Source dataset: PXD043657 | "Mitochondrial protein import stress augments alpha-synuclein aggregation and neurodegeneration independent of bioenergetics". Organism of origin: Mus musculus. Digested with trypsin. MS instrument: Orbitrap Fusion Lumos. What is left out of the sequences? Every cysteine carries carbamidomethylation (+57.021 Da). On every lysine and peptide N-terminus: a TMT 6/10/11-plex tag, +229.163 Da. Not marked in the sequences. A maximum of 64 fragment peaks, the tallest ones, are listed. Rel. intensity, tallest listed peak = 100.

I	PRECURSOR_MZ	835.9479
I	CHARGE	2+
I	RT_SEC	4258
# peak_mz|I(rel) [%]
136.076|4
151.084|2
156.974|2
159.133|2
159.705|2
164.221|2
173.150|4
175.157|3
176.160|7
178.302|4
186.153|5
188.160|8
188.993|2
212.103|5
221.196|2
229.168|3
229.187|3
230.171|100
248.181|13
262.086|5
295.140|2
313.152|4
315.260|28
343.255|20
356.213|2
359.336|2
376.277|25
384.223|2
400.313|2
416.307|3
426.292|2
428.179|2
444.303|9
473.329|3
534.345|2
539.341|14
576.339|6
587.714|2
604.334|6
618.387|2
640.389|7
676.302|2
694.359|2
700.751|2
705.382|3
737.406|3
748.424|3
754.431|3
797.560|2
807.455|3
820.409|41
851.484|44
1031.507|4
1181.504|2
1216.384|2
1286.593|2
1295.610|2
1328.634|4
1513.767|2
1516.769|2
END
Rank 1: ITCTDPNTYK - 99%
Error: +3.7 ppm | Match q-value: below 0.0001 | Source protein: Aggrecan core protein (Acan, Q61282) | Taxon: Mus musculus | Neutral mass: 1669.881 Da
Peak labels: 376.277: y1, 539.341: y2, 640.389: y3, 754.431: y4, 851.484: y5, 1328.634: y9, 343.255: b1, 444.303: b2, 604.334: b3, 705.382: b4, 820.409: b5, 1031.507: b7, 1295.610: b9, 737.406: y4-NH3, 426.292: b2-H2O, 315.260: a1, 416.307: a2, 576.339: a3, 212.103: PN internal, 262.086: TC internal, 295.140: PNT-H2O internal, 313.152: PNT internal, 428.179: TDPN internal, 136.076: Imm-Y, 230.171: tag ion